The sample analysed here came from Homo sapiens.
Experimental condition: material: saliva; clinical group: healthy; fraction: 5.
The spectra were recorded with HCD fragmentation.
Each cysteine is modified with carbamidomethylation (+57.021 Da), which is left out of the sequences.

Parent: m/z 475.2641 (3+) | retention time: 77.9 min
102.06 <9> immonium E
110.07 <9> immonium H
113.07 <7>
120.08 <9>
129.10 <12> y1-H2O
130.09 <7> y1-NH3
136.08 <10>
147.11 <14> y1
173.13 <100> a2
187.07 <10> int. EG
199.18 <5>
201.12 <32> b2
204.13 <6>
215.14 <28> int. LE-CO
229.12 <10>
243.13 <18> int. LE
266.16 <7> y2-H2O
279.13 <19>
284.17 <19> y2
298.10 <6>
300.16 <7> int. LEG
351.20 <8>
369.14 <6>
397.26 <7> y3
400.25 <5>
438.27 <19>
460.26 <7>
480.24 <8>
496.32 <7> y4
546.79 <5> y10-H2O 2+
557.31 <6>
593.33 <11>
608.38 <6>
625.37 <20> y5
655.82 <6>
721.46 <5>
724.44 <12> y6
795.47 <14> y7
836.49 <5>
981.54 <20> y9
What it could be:
- SLLEGEAVEVIHK: 0.99
Modifications: none
Explained intensity: 69%
Observed mass: 1422.770 Da
Probably mixed in: IDIGLPPPK [z=2] - b2 229.12, y4 438.27, y6 608.38, y7 721.46, y8 836.49